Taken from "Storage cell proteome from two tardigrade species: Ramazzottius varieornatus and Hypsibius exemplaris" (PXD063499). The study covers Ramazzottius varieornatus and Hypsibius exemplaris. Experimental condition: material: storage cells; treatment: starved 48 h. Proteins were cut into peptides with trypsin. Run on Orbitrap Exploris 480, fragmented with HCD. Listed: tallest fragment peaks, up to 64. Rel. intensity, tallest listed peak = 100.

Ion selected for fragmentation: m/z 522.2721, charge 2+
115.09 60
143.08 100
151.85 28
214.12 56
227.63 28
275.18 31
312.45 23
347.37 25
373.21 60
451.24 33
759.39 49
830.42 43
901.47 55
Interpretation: AAAAEEKPEK
Conf.: 0.90
Mods: none | Molecular formula: C44H74N12O17 | Calculated monoisotopic mass: 1042.5295 Da | Precursor error: +0.2 ppm | Share of listed intensity explained: 77% | Bond coverage: 4 of 9 | Precursor neutral mass: 1042.530 Da | Residues the ladder does not order: E5-K7, P8-K10
Peak assignments:
ion	m/z
a(2)	115.09
b(2)	143.08
b(3)	214.12
y(3)	373.21
y(8)(2+)	451.24
y(6)	759.39
y(7)	830.42
y(8)	901.47